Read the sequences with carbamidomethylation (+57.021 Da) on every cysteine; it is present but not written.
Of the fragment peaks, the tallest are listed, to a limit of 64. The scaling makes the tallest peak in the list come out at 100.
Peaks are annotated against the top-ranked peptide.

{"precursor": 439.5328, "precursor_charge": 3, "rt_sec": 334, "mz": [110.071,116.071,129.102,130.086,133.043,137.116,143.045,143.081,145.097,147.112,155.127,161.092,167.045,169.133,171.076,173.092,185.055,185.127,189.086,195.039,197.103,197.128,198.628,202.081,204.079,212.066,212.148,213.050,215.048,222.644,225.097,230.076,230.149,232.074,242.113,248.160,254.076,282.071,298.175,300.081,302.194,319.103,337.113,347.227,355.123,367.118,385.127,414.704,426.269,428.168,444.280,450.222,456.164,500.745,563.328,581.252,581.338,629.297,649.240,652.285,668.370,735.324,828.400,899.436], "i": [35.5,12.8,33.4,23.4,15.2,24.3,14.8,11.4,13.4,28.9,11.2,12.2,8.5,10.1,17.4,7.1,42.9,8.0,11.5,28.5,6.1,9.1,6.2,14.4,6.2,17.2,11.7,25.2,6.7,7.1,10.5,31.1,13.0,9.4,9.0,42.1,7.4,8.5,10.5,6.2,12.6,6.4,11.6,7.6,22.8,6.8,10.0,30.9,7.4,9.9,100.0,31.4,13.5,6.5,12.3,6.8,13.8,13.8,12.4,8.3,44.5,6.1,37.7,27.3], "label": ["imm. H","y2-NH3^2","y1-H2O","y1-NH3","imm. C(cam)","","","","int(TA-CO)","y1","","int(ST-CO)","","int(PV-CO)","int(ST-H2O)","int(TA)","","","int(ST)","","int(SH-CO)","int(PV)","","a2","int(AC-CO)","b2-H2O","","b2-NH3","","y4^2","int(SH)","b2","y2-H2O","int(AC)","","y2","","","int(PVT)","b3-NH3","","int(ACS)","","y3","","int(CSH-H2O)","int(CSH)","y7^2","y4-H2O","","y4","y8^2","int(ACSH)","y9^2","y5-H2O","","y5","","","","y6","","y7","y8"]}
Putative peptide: DNSTACSHPVTK (confidence 0.99)
Chemical formula: C52H85N17O21S; Precursor error: -4.6 ppm; Intensity explained: 72%; From protein: Zinc finger CCCH domain-containing protein 7A (ZC3H7A, Q8IWR0); Organism: Homo sapiens; Neutral mass: 1315.577 Da

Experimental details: The analysed material came from Homo sapiens. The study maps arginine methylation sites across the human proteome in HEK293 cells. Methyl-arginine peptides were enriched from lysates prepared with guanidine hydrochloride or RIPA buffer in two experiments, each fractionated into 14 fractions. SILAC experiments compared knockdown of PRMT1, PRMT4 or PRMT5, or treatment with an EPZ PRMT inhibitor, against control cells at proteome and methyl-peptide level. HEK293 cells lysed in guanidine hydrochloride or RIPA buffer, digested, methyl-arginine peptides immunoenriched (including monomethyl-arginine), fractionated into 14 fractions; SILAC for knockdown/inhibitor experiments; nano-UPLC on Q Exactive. Experimental condition: strain: HEK293; material: cells; extract: total proteome; method: SILAC labelling; fraction: 07. Enzyme used for proteolysis: trypsin. Note that fragmentation was by HCD.